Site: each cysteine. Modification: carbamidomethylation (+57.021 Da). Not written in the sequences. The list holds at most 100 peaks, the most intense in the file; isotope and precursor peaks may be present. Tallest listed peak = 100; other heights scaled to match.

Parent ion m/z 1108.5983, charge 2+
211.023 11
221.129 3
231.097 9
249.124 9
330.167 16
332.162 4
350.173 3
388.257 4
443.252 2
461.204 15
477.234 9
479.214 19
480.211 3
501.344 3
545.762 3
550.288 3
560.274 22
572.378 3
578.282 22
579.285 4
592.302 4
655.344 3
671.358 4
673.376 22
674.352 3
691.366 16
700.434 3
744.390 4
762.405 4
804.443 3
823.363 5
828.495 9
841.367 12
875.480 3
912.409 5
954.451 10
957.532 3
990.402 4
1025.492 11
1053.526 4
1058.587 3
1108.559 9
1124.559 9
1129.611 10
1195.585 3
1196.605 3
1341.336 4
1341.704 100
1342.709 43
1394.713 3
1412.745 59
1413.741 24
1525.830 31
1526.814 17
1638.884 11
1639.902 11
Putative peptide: TFTEVIIAPDATEGAQAIVAAK (99%)
Mods: none
Monoisotopic mass: 2215.1736 Da
Cleavages seen: 15 of 21
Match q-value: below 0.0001
Organism: Brucella abortus
Matched peaks:
* 1341.704 = y14
* 1412.745 = y15
* 1342.709 = y14 M+1
* 1525.830 = y16
* 1413.741 = y15 M+1
* 560.274 = b5-H2O
* 578.282 = b5
* 479.214 = b4
* 691.366 = b6
* 330.167 = internal TEV
* 461.204 = b4-H2O
* 1638.884 = y17
* 1129.611 = y12
* 231.097 = internal TE
* 477.234 = internal FTEV
* 249.124 = b2
* 828.495 = y9
* 579.285 = b5 M+1
* 332.162 = b3-H2O
* 671.358 = y14++
* 388.257 = y4
* 1058.587 = y11
* 550.288 = a5
* 350.173 = b3
* 804.443 = b7
* 1394.713 = y15-H2O
* 572.378 = y6
* 700.434 = y7
* 221.129 = a2
* 957.532 = y10
* 875.480 = b8
* 501.344 = y5
* 443.252 = internal TEVI

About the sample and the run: Organism of origin: Brucella abortus. Experimental condition: strain: 104-M; material: cells. The proteins were cleaved with trypsin. Instrument = Q Exactive.